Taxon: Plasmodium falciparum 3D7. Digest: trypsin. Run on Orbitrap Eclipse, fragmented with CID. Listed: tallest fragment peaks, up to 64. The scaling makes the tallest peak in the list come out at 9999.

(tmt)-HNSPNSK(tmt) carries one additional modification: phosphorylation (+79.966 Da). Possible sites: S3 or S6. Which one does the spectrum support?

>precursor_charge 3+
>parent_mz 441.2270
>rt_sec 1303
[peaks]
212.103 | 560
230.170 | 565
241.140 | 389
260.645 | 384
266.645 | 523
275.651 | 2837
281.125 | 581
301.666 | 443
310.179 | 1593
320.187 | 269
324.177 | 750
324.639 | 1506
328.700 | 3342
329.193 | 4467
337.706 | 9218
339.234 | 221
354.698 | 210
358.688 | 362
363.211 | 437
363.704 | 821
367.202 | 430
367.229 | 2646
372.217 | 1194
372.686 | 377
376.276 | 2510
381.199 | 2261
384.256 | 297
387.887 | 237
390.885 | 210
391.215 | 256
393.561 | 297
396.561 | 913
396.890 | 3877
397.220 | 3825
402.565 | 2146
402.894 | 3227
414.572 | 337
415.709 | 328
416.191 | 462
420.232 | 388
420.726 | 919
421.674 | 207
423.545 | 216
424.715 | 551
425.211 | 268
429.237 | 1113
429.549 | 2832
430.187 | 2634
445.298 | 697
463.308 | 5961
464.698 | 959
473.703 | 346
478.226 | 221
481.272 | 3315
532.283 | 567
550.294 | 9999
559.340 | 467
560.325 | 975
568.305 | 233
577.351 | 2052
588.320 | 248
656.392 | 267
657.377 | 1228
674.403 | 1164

A fit to y4(2+) at 337.706, b5(2+) at 430.187 and y2 at 463.308 is obtained with S3 and not with S6. It sits on S3: (tmt)-HNS(ph)PNSK(tmt).

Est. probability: 99%
Matched peaks:
- internal-PN, 212.10
- whole tag, 230.17
- b2(2+), 241.14
- b3-H3PO4(2+), 275.65
- b4-H3PO4(2+), 324.18
- b3(2+), 324.64
- y4-H2O(2+), 328.70
- y4-NH3(2+), 329.19
- y4(2+), 337.71
- a1, 339.23
- b1, 367.23
- y5-H3PO4(2+), 372.22
- y1, 376.28
- b5-H3PO4(2+), 381.20
- b5-NH3(2+), 421.67
- b6-H3PO4(2+), 424.72
- y6-H3PO4(2+), 429.24
- b5(2+), 430.19
- y2-H2O, 445.30
- y2, 463.31
- b6-H2O(2+), 464.70
- b6(2+), 473.70
- y6(2+), 478.23
- b2, 481.27
- b3-H3PO4, 550.29
- y3-H2O, 559.34
- y3-NH3, 560.33
- y3, 577.35
- y4-H2O, 656.39
- y4-NH3, 657.38
- y4, 674.40